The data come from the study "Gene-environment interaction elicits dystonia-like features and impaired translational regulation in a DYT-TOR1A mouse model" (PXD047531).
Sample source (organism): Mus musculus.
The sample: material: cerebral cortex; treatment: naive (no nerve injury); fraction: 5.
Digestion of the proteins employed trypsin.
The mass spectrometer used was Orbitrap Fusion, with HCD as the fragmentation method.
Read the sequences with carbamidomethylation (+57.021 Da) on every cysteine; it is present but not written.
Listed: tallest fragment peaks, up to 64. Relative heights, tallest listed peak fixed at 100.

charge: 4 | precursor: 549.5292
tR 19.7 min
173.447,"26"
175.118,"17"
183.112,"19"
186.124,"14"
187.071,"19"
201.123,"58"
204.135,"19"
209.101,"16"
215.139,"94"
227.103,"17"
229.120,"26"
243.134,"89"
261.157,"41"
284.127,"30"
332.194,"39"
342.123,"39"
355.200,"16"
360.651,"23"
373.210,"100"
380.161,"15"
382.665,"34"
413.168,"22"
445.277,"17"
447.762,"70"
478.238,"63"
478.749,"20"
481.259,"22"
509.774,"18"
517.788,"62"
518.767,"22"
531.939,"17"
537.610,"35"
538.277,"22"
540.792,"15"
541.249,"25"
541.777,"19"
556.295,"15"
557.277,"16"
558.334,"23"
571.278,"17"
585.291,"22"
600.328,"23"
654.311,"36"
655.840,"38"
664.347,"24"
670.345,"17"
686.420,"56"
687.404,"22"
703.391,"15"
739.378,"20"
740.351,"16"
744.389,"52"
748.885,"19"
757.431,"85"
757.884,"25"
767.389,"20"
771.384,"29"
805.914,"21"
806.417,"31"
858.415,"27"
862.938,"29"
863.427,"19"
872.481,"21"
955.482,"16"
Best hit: LEVEGGPGEQAQQKGEGKPEK (0.90)
Elemental formula: C92H151N27O35; Theoretical neutral mass: 2194.0866 Da; Precursor error: +0.5 ppm; Matched intensity: 36%; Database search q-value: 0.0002; Precursor neutral mass: 2194.088 Da; Order not shown by the fragments: L1-E2, V3-E4, P7-E9, A11-Q13, G15-E16, G17-K18, P19-K21
Ion assignments: 215.139 is a2, 243.134 is b2, 284.127 is int. PGE, 355.200 is y3-H2O, 373.210 is y3, 537.610 is y15³⁺, 556.295 is y10-NH3²⁺, 558.334 is y5, 585.291 is b6, 600.328 is y11²⁺, 655.840 is y12-NH3²⁺, 664.347 is y12²⁺, 670.345 is y6-NH3, 744.389 is y7, 748.885 is y14-NH3²⁺, 805.914 is y15²⁺, 806.417 is y15²⁺ iso1, 862.938 is y17²⁺, 872.481 is y8
Probably mixed in: M[Oxidation]GHAGAIIAGGK (2+, m/z 549.79): 204.135 is y2, 261.157 is y3, 332.194 is y4, 342.123 is b3, 445.277 is y5, 686.420 is y8, 767.389 is b8